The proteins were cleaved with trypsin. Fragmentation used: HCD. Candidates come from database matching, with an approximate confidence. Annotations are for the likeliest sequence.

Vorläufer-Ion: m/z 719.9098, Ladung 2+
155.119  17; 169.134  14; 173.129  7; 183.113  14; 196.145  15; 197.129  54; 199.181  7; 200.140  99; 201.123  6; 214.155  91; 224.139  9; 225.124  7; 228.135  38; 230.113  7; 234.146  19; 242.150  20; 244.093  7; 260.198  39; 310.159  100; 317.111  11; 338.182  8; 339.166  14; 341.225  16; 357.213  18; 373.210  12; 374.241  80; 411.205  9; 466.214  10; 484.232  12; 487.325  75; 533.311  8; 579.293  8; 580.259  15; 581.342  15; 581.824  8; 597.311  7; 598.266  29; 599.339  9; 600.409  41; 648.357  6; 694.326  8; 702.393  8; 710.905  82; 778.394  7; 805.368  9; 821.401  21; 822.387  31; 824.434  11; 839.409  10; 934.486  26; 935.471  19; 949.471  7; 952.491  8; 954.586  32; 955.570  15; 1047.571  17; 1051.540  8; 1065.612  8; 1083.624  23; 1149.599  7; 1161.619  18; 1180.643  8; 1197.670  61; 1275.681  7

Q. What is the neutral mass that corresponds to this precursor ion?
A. 1437.805 Da [(m/z − 1.00728) × 2].

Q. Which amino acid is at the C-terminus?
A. The residue is lysine (K).

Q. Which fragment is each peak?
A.
200.140  int IN-CO
214.155  a2
224.139  b2-H2O
225.124  b2-NH3
228.135  int IN
242.150  b2
244.093  int NE
260.198  y2
338.182  b3-H2O
339.166  b3-NH3
357.213  y3-NH3
374.241  y3
411.205  b5-H2O²⁺
487.325  y4
533.311  y7-H2O²⁺
579.293  int EK[+226.0776]I-H2O
580.259  int NEK[+226.0776]-H2O
597.311  int EK[+226.0776]I
598.266  int NEK[+226.0776]
599.339  y8²⁺
600.409  y5
710.905  parent-H2O²⁺
821.401  b5-H2O
822.387  b5-NH3
839.409  b5
934.486  b6-H2O
935.471  b6-NH3
952.491  b6
954.586  y6
1047.571  b7-H2O
1065.612  y7-H2O
1083.624  y7
1161.619  b8-H2O
1180.643  y8-NH3
1197.670  y8
1275.681  b9-NH3

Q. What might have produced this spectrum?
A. {"QINEK[+226.0776]IINIK": "90%"}

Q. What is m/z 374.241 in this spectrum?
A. m/z 374.241 is identified as y3, representing the last 3 residues (NIK), charge 1+.

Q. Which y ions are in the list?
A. y2, y3, y4, y5, y6, y7 and y8.

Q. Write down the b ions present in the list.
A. b2, b5 and b6.